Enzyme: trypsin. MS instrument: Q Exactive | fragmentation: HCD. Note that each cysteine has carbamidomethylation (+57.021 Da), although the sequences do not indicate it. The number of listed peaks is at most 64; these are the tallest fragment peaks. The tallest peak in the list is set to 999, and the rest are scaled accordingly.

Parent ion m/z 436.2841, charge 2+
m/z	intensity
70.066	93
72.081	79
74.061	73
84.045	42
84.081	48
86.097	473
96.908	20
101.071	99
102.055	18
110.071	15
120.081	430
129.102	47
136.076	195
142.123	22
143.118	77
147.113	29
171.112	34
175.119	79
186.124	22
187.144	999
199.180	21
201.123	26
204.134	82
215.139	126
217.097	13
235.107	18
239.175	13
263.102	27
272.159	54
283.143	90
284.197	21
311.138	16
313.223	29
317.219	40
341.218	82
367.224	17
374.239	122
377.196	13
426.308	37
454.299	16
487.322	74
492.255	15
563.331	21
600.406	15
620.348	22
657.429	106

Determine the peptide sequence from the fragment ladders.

From precursor m/z 436.2841 and charge 2+, the neutral mass comes to 870.554 Da.

For the y series, read from the C-terminus and start from water plus a proton (19.018):
y1 147.113: +128.095 = K
y2 204.134: +57.021 = G
y3 317.219: +113.085 = L/I
y4 374.239: +57.020 = G
y5 487.322: +113.083 = L/I
y6 600.406: +113.084 = L/I
y7 657.429: +57.023 = G
From: last y ion; to: whole peptide (MH+); difference: 214.13 = a gap, perhaps L/I + T

Start at 1.007 (a proton) and follow the b series from the N-terminus:
b2 215.139: +214.132 = a gap, perhaps L/I + T
b3 272.159: +57.020 = G

From these steps alone: (214.132 Da)GLLGLGK. Read L as L or I.

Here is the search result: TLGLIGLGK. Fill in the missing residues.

TL accounts for the 214.132 gap (calc. 214.132).
The peptide's calculated mass is 870.554 Da.

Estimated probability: 95%
Next best: TLGIIGLGK - 5%
Peak assignments, taking the likeliest candidate:
- a1, 74.061
- immonium K-NH3, 84.081
- immonium L/I, 86.097
- y1-H2O, 129.102
- int(LG-CO), 143.118
- y1, 147.113
- int(LG), 171.112
- y2-H2O, 186.124
- a2, 187.144
- y2, 204.134
- b2, 215.139
- b3, 272.159
- int(LGL), 284.197
- y3, 317.219
- int(GLIG), 341.218
- y4, 374.239
- y5, 487.322
- y6, 600.406
- y7, 657.429